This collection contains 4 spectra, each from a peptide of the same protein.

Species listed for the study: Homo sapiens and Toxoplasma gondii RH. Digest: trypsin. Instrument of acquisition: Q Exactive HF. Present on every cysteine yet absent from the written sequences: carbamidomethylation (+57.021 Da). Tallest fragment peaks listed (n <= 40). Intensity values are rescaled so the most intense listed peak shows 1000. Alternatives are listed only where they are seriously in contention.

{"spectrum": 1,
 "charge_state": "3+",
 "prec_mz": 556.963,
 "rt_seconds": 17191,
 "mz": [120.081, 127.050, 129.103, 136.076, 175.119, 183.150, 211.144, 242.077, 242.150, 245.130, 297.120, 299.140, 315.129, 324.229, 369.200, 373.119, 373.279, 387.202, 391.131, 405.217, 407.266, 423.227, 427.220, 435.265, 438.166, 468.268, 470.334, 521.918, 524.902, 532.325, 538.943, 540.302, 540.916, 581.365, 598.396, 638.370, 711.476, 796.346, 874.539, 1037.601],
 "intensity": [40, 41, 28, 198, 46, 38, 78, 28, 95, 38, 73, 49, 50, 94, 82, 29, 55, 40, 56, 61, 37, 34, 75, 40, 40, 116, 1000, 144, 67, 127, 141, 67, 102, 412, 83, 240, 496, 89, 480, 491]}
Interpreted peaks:
ion	m/z
y3 +LLK	373.28
y4 +P	470.33
y5 +Q	598.40
y6 +L	711.48
y7 +Y	874.54
y8 +Y	1037.60
b4	391.13
y1-H2O	129.10
y5-NH3	581.37
b3-H2O	242.08
b4-H2O	373.12
int(PL-CO)	183.15
int(PL)	211.14
int(LQ)	242.15
int(ML)	245.13
int(PLL)	324.23
int(LQY)	405.22
Y immonium	136.08
Best hit: GDSMLQYYLQPLLK (confidence 99%)

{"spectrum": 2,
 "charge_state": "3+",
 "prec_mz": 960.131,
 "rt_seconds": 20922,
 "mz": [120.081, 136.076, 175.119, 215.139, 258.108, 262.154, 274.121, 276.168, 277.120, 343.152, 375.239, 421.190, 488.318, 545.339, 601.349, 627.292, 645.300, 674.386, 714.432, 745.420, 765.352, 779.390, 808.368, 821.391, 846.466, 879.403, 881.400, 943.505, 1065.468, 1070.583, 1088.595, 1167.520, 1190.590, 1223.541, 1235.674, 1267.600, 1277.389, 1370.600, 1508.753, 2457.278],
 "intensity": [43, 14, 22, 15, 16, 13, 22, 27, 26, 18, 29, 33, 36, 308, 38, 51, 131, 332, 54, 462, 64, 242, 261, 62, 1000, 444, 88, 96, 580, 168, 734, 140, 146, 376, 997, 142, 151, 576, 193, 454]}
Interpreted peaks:
ion	m/z
y1 +R	175.12
y2 +T	276.17
y3 +V	375.24
y4 +L	488.32
y5 +G	545.34
y6 +E	674.39
y7 +A	745.42
y8 +T	846.47
y10 +EL	1088.60
y11 +F	1235.67
y13 +CL	1508.75
b6	645.30
b7 +Y	808.37
b8 +A	879.40
b10 +GE	1065.47
b12 +TG	1223.54
b13 +F	1370.60
b21(2+)	1167.52
y10-H2O	1070.58
b6-H2O	627.29
int(LT)	215.14
int(AGE)	258.11
int(CL)	274.12
int(FE)	277.12
int(FCL)	421.19
F immonium	120.08
Y immonium	136.08
Best hit: HSGSLYYAGETGFCLFELTAEGLVTR (confidence 99%)

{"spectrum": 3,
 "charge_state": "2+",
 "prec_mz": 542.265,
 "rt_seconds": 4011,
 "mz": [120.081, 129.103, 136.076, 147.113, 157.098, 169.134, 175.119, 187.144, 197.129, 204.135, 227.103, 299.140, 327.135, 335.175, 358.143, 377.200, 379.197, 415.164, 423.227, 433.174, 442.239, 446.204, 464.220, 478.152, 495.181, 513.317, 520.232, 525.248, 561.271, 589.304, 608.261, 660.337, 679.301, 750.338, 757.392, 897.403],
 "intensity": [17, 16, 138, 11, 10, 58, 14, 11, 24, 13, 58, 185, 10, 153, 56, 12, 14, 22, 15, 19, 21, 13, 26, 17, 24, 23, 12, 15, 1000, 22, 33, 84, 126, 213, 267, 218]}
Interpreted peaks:
ion	m/z
y1 +K	147.11
y2 +G	204.14
y3 +M	335.18
y4 +E	464.22
y5 +P	561.27
y6 +V	660.34
y7 +P	757.39
y7(2+)	379.20
b2 +YY	327.14
y1-H2O	129.10
y4-H2O	446.20
a2	299.14
int(PV-CO)	169.13
int(PV)	197.13
int(PE)	227.10
int(PEM)	358.14
int(PEMG)	415.16
int(PVPE)	423.23
Y immonium	136.08
Best hit: YYPVPEMGK (confidence 99%)
Another precursor seems to contribute: SPFAAICCR, charge 2, m/z 541.25; its peaks: y1 175.12, y3 495.18, y4 608.26, y5 679.30, y6 750.34, y7 897.40

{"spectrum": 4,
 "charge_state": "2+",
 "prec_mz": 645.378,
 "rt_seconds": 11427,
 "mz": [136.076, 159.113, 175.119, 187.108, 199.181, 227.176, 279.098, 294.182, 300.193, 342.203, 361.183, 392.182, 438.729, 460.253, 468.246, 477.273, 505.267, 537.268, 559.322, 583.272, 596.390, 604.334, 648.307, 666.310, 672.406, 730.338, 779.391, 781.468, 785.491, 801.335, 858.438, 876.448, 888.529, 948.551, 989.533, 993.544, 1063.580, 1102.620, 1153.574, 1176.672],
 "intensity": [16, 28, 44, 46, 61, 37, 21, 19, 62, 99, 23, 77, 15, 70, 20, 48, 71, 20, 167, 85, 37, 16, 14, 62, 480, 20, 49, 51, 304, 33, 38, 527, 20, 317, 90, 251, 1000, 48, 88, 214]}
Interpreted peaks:
ion	m/z
y1 +R	175.12
y3 +AD	361.18
y4 +V	460.25
y5 +V	559.32
y6 +I	672.41
y7 +I	785.49
y8 +Y	948.55
y9 +D	1063.58
y10 +L	1176.67
b2 +IL	227.18
b3 +D	342.20
b4 +Y	505.27
a2	199.18
a4	477.27
int(DY)	279.10
int(LDY)	392.18
Y immonium	136.08
Best hit: ILDYIIVVADR (confidence 99%)
Another precursor seems to contribute: SVLLPLEQDFK, charge 2, m/z 644.86; its peaks: b2 187.11, y2 294.18, b3 300.19, y4 537.27, y5 666.31, y6 779.39, y7 876.45, y8 989.53, y9 1102.62

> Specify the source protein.
acid phosphatase (BN1205_070530, A0A0F7VDV9, Toxoplasma gondii).

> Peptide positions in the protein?
ILDYIIVVADR (247-257), GDSMLQYYLQPLLK (267-280), HSGSLYYAGETGFCLFELTAEGLVTR (322-347), YYPVPEMGK (387-395).

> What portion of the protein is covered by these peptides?
60 of 431 amino acid residues (14%).